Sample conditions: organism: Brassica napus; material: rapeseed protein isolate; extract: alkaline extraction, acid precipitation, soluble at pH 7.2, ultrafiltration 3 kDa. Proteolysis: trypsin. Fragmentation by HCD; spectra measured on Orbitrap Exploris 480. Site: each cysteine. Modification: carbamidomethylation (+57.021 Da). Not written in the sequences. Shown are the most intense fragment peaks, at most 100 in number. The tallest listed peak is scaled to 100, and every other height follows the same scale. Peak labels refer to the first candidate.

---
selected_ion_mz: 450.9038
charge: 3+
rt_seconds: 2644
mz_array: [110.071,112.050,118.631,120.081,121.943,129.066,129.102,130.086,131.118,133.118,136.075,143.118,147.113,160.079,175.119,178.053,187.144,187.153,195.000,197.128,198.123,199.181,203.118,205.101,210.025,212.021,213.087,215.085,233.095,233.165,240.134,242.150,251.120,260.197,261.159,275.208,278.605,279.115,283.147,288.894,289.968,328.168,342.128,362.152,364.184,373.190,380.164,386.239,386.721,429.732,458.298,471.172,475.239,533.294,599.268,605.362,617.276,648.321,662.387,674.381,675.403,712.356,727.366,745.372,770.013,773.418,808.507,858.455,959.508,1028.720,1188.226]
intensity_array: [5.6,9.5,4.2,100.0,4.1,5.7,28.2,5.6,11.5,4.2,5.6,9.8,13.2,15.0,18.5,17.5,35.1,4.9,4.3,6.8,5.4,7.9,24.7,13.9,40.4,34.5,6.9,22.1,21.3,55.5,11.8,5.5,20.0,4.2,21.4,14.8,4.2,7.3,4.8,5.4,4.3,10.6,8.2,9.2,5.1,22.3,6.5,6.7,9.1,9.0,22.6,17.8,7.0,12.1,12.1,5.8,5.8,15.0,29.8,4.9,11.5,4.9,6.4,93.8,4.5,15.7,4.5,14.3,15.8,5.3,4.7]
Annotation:
  147.113 y1 +K
  275.208 y2 +K
  533.294 y4 +EE
  648.321 y5 +D
  745.372 y6 +P
  373.190 y6^2
  858.455 y7 +L
  429.732 y7^2
  959.508 y8 +T
  261.159 b2 +LF
  129.102 y1-H2O
  130.086 y1-NH3
  386.239 y3-H2O
  727.366 y6-H2O
  364.184 y6-H2O^2
  475.239 b4-H2O
  233.165 a2
  342.128 internal-PDE
  362.152 internal-FMT-H2O
  380.164 internal-FMT
  471.172 internal-PDEE
  599.268 internal-PDEEK
  120.081 imm. F
Suggested sequence: LFMTLPDEEKK
Confidence: 99%
Share of listed intensity explained: 48% | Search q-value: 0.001